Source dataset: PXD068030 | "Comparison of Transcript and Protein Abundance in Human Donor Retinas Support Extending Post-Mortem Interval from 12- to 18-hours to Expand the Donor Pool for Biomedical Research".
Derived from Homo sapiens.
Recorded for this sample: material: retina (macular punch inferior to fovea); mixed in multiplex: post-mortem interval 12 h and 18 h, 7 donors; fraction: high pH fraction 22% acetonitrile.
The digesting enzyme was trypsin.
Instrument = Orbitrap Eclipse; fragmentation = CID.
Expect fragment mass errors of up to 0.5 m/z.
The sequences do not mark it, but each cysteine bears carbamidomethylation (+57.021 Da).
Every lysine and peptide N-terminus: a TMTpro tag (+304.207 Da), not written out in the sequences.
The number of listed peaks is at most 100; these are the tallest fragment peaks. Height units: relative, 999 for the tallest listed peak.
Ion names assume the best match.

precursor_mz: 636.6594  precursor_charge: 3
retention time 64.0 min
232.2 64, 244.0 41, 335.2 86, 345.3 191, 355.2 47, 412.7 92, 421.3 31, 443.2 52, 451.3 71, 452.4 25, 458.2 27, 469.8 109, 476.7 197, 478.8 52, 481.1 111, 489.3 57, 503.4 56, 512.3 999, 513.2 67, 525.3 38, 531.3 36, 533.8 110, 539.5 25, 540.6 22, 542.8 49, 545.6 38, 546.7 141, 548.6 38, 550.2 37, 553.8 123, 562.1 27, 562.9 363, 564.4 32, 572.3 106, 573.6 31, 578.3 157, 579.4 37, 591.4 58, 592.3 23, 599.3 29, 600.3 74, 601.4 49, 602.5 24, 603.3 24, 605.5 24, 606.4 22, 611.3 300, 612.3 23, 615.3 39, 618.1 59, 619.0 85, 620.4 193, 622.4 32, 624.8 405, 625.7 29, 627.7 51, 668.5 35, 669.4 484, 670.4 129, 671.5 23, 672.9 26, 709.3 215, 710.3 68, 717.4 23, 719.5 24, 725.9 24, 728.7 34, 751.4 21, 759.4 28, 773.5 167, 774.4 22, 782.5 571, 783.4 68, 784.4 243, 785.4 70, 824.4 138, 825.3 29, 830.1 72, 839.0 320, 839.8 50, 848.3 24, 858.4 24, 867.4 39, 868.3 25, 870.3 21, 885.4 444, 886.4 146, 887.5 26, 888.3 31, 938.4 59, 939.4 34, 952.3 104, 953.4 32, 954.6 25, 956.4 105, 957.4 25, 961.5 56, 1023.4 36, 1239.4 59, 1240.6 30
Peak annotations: y2+ at 232.2; y3+ at 345.3; y5+ at 572.3; y6+ at 669.4; y6++ at 335.2; y7+ at 784.4; y8+ at 885.4; y8++ at 443.2; y9+ at 956.4; y9++ at 478.8; y10++ at 542.8; y11++ at 600.3; b2+ at 578.3; b3+ at 709.3; b4+ at 824.4; b4++ at 412.7; b5+ at 952.3; b5++ at 476.7; b6+ at 1023.4; b6++ at 512.3; b7++ at 562.9; b8++ at 620.4; b11++ at 782.5; b12++ at 839.0; y9-H2O++ at 469.8; y10-H2O++ at 533.8; b7-H2O++ at 553.8; b8-H2O++ at 611.3; b11-H2O++ at 773.5; b2+ isotope at 579.4; y6+ isotope at 670.4; b3+ isotope at 710.3; y7+ isotope at 785.4; b4+ isotope at 825.3; y8+ isotope at 886.4; b5+ isotope at 953.4; y9+ isotope at 957.4
Potential peptides: {"CLMDQATDPNILGR": 0.99}
Modified residues: only the fixed ones | Monoisotopic mass: 1906.9566 Da | Precursor error: -0.1 ppm | From protein: DNA-dependent protein kinase catalytic subunit (PRKDC, P78527) | Location: 4106-4119 | Taxon: Homo sapiens | Residues the ladder does not order: C1-L2, N10-I11, G13-R14